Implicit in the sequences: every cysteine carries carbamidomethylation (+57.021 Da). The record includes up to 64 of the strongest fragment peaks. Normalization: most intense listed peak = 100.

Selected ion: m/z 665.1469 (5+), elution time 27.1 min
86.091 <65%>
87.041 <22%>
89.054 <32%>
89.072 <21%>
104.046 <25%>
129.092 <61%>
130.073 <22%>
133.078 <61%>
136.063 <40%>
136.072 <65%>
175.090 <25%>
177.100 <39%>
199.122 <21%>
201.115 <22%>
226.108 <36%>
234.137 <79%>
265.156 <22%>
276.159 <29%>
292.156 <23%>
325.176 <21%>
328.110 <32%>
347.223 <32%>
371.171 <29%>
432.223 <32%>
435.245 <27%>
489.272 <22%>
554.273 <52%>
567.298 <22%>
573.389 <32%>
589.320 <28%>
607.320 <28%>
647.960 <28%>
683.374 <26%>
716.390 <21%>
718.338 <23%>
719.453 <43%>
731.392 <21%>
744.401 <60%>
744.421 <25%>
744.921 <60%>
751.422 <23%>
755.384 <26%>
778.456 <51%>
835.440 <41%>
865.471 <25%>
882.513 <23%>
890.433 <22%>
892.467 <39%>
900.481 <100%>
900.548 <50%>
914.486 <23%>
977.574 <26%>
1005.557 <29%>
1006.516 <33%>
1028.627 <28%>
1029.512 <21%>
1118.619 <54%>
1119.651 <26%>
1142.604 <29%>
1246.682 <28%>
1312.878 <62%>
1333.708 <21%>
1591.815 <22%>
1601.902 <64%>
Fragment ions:
mz,ion
347.223,y3 +ISK
573.389,y5 +IL
744.401,y14++
835.440,b8
892.467,b9 +G
1118.619,b11 +II
1246.682,b13 +GA
914.486,y17-H2O++
1029.512,y19-H2O++
Sequences that fit:
1. LGVEAEVHGIIGATENMIGPAAYKPDDILISK (confidence 0.60)
2. other (confidence 0.40)
Measured neutral mass: 3320.698 Da

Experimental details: Experimental condition: organism: Helicobacter pylori. The proteins were cleaved with trypsin.